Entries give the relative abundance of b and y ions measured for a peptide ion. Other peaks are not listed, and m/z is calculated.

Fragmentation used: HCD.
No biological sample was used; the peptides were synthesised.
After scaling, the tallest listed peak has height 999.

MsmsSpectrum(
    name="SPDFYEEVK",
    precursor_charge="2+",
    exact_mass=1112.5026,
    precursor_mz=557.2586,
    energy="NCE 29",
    peakList=[(147.11,180,"y1"),(185.09,240,"b2"),(246.18,220,"y2"),(300.12,230,"b3"),(375.22,60,"y3"),(407.70,10,"y6(2+)"),(447.19,70,"b4"),(504.27,110,"y4"),(513.74,999,"y8(2+)"),(610.25,10,"b5"),(667.33,370,"y5"),(739.29,30,"b6"),(814.40,340,"y6"),(868.34,60,"b7"),(929.43,659,"y7"),(1026.48,60,"y8")]
)

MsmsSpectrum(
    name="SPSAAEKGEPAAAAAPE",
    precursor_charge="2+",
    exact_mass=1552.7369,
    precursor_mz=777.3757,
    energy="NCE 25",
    peakList=[(245.11,999,"y2"),(316.15,110,"y3"),(414.20,10,"b5"),(543.24,20,"b6"),(548.77,60,"b12(2+)"),(584.29,220,"b13(2+)"),(606.30,10,"y13(2+)"),(619.80,310,"b14(2+)"),(655.32,130,"b15(2+)"),(671.34,10,"b7"),(697.35,30,"y8"),(857.40,60,"b9"),(1025.49,10,"b11"),(1096.53,30,"b12"),(1167.56,30,"b13"),(1238.60,60,"b14"),(1309.64,330,"b15")]
)

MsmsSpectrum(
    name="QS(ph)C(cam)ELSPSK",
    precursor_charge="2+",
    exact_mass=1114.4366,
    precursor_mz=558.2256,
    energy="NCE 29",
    peakList=[(147.11,150,"y1"),(234.14,150,"y2"),(296.06,40,"b2"),(331.20,999,"y3"),(418.23,869,"y4"),(531.31,330,"y5"),(660.36,270,"y6"),(820.39,140,"y7"),(987.39,50,"y8")]
)

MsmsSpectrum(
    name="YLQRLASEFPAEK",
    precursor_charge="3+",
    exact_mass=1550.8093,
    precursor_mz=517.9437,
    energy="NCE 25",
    peakList=[(147.11,20,"y1"),(222.63,30,"y4(2+)"),(276.16,20,"y2"),(277.15,120,"b2"),(281.16,20,"b4(2+)"),(296.16,20,"y5(2+)"),(337.70,30,"b5(2+)"),(347.19,10,"y3"),(373.22,50,"b6(2+)"),(404.20,20,"y7(2+)"),(416.74,10,"b7(2+)"),(444.25,190,"y4"),(481.26,30,"b8(2+)"),(561.31,20,"b4"),(574.31,70,"y10(2+)"),(591.31,110,"y5"),(638.34,999,"y11(2+)"),(638.84,739,"b11(2+)"),(674.40,20,"b5"),(694.88,310,"y12(2+)"),(720.36,40,"y6"),(745.44,40,"b6"),(807.39,130,"y7"),(878.43,30,"y8"),(961.51,50,"b8"),(1108.58,10,"b9")]
)

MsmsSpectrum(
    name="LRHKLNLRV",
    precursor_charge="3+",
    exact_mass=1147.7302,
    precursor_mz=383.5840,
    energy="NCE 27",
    peakList=[(118.09,200,"y1"),(204.13,30,"b3(2+)"),(268.18,869,"b4(2+)"),(270.19,170,"b2"),(274.19,40,"y2"),(307.70,30,"y5(2+)"),(324.72,619,"b5(2+)"),(371.75,170,"y6(2+)"),(381.74,60,"b6(2+)"),(387.27,200,"y3"),(407.25,250,"b3"),(438.28,30,"b7(2+)"),(440.28,140,"y7(2+)"),(501.31,999,"y4"),(516.33,30,"b8(2+)"),(518.33,100,"y8(2+)"),(535.35,280,"b4"),(614.40,679,"y5"),(742.49,50,"y6")]
)

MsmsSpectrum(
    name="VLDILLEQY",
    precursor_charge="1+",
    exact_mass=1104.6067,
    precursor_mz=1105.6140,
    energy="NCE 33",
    peakList=[(182.08,60,"y1"),(213.16,220,"b2"),(310.14,90,"y2"),(328.19,999,"b3"),(441.27,689,"b4"),(554.35,360,"b5"),(667.44,50,"b6"),(796.48,20,"b7")]
)

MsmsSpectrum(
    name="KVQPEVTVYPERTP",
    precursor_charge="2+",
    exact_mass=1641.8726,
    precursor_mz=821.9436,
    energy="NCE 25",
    peakList=[(356.23,599,"b3"),(599.31,400,"y5"),(708.36,200,"y12(2+)"),(762.38,300,"y6"),(764.41,300,"b13(2+)"),(881.51,100,"b8"),(962.49,300,"y8"),(1044.57,200,"b9"),(1287.66,999,"y11")]
)

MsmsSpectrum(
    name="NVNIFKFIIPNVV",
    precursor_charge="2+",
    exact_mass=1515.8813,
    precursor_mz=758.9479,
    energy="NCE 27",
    peakList=[(118.09,20,"y1"),(214.12,280,"b2"),(217.15,110,"y2"),(328.16,190,"b3"),(331.20,40,"y3"),(428.25,999,"y4"),(441.25,240,"b4"),(541.33,120,"y5"),(545.33,30,"b9(2+)"),(588.31,100,"b5"),(593.85,50,"b10(2+)"),(650.87,20,"b11(2+)"),(700.41,140,"b12(2+)"),(716.41,20,"b6"),(863.48,110,"b7"),(929.58,30,"y8"),(976.56,290,"b8"),(1076.65,70,"y9"),(1089.65,619,"b9"),(1186.70,40,"b10"),(1189.73,40,"y10"),(1300.74,60,"b11"),(1303.78,60,"y11")]
)